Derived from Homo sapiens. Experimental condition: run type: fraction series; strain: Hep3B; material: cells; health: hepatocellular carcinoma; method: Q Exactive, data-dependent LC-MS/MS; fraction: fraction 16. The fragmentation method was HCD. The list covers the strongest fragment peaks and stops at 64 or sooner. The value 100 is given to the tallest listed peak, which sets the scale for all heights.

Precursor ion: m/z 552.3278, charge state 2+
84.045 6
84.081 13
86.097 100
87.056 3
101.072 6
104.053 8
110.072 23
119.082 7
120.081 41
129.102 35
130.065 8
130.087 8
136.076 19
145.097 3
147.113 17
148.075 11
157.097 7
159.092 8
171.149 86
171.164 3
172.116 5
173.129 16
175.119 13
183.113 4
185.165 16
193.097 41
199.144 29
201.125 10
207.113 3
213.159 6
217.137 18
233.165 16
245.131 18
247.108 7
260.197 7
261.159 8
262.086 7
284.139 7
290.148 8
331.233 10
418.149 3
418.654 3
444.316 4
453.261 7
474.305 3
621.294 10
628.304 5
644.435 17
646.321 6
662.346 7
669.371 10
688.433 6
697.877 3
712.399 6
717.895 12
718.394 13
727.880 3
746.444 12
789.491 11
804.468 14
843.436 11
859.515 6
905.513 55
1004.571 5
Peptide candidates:
  VVTC[Carbamidomethyl]SLLALK 99%
PTMs: carbamidomethylation on C4
Chemical formula: C49H90N12O14S
Monoisotopic mass: 1102.6420 Da
Matched intensity: 49%
Source protein: E3 ubiquitin-protein ligase listerin (LTN1, O94822)
Position in protein: 224-233
Organism: Homo sapiens
Neutral mass: 1102.641 Da
Residues the ladder does not order: S5-L6
Peak labels:
  84.081 imm(K-NH3)
  86.097 imm(L/I)
  129.102 y1-H2O
  130.087 y1-NH3
  147.113 y1
  171.149 a2
  173.129 internal VT-CO
  183.113 internal VT-H2O
  199.144 b2
  201.125 internal VT
  260.197 y2
  262.086 internal TC[Carbamidomethyl]
  331.233 y3
  444.316 y4
  453.261 y8++
  644.435 y6
  804.468 y7
  905.513 y8